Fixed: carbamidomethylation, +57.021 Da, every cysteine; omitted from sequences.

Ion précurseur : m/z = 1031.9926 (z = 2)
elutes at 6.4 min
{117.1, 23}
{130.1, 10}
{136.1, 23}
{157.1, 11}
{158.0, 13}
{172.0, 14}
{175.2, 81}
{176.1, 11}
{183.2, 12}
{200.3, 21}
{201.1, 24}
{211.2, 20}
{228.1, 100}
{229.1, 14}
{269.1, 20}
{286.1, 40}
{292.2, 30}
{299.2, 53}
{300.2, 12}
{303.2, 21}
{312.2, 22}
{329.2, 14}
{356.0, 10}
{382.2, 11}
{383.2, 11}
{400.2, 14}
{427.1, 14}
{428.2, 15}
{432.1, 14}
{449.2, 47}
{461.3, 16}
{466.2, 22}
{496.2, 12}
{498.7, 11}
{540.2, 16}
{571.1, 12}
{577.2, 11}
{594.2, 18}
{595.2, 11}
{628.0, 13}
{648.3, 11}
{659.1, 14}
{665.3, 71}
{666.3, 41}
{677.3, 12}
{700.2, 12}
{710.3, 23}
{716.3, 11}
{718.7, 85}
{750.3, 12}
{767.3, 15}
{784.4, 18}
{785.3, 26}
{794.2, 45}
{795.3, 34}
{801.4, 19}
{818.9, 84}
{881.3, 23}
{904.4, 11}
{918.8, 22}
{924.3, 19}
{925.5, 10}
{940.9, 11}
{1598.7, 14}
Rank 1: VQAEAERLDQEEAQYQR - 99%
Chemical formula: C85H135N27O33; Calculated mass: 2061.9716 Da; Error: -0.4 ppm; Bonds covered: 11 of 16; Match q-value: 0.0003; Measured neutral mass: 2061.971 Da
Fragment matches: 228.1 -> b2, 718.7 -> y11 2+, 818.9 -> y13 2+, 175.2 -> y1, 665.3 -> y5, 299.2 -> b3, 449.2 -> b8 2+ or y3-NH3, 794.2 -> y6, 666.3 -> y5 isotope, 136.1 -> Y immonium, 466.2 -> y3, 303.2 -> y2, 211.2 -> b2-NH3, 594.2 -> y4, 784.4 -> b7, 767.3 -> b7-NH3, 428.2 -> b4, 400.2 -> a4, 158.0 -> y1-NH3, 577.2 -> y4-NH3, 648.3 -> y5-NH3, 157.1 -> y1-H2O

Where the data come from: Enzyme: trypsin. Measured on Orbitrap Fusion Lumos. Fragment m/z values are accurate only to about 0.5.